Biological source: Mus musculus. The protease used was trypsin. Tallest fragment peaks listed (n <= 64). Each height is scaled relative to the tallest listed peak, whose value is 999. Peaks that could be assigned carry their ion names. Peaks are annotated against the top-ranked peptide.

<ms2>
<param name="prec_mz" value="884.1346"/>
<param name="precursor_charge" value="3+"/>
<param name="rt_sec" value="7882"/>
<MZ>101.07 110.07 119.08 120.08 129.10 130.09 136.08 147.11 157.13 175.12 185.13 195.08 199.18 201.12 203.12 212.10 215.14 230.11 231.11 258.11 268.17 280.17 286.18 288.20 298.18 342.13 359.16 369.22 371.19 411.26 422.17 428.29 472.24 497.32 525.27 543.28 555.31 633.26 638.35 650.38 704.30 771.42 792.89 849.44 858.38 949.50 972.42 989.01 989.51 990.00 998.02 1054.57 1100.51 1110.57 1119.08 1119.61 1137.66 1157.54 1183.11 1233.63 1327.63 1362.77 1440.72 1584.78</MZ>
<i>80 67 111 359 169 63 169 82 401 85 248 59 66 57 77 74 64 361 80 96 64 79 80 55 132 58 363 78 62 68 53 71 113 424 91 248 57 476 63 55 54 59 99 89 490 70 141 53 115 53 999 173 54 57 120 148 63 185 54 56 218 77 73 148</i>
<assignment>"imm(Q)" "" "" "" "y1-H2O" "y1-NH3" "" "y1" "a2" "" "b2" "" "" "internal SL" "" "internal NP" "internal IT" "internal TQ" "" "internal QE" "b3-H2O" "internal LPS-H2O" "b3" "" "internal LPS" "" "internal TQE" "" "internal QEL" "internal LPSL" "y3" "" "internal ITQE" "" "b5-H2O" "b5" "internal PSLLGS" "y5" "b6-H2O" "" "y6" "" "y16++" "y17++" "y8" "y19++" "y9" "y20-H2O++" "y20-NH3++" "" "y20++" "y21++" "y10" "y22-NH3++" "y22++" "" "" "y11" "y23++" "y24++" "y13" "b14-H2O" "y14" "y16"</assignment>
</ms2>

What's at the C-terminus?
K (lysine).

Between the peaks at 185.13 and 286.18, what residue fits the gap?
Peak-to-peak difference 101.05; matches threonine (T), residue mass 101.05.

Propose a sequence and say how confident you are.
AITQELPSLLGSIGLGKNPGAPNC[+57.0215]DK - 0.99